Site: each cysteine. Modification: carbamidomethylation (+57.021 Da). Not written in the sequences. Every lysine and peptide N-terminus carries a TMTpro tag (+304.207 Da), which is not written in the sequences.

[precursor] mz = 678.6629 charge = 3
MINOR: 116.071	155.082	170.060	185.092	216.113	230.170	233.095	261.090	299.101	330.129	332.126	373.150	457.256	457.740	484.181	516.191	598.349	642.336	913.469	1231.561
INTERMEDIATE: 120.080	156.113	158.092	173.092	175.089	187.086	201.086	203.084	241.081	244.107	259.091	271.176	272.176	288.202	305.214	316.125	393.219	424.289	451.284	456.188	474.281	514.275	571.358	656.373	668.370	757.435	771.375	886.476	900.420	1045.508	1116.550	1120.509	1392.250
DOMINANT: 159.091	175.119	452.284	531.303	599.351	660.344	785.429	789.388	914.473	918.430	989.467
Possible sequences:
1. FFWEMAEEEGWIR | 99%
Molecular formula: C90[13C]7H133N19[15N]2O25S; Bond coverage: 12 of 12; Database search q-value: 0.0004; From protein: Spectrin beta chain, non-erythrocytic 1 (SPTBN1, Q01082); Protein's organism: Homo sapiens; Precursor neutral mass: 2032.967 Da; Order taken from the database: none
Identified fragments: 120.08 imm F | 158.09 y1-NH3+ | 159.09 imm W | 173.09 AE-CO internal | 175.09 MA-CO internal | 175.12 y1+ | 201.09 AE internal | 203.08 MA internal | 216.11 GW-CO internal | 233.10 EM-CO internal | 241.08 EE-H2O internal | 244.11 GW internal | 259.09 EE internal | 261.09 EM internal | 271.18 y2-NH3+ | 288.20 y2+ | 305.21 whole tag | 330.13 AEE internal | 332.13 EMA internal | 373.15 EGW internal | 424.29 a1+ | 452.28 b1+ | 457.26 y3-NH3+ | 474.28 y3+ | 514.28 y4-NH3+ | 531.30 y4+ | 571.36 a2+ | 599.35 b2+ | 642.34 y5-H2O+ | 660.34 y5+ | 757.44 a3+ | 771.38 y6-H2O+ | 785.43 b3+ | 789.39 y6+ | 886.48 a4+ | 900.42 y7-H2O+ | 914.47 b4+ | 918.43 y7+ | 989.47 y8+ | 1045.51 b5+ | 1116.55 b6+ | 1120.51 y9+

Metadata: Sample origin: Homo sapiens. Digestion protease: trypsin. Spectra were acquired by HCD fragmentation; the instrument was Orbitrap Astral.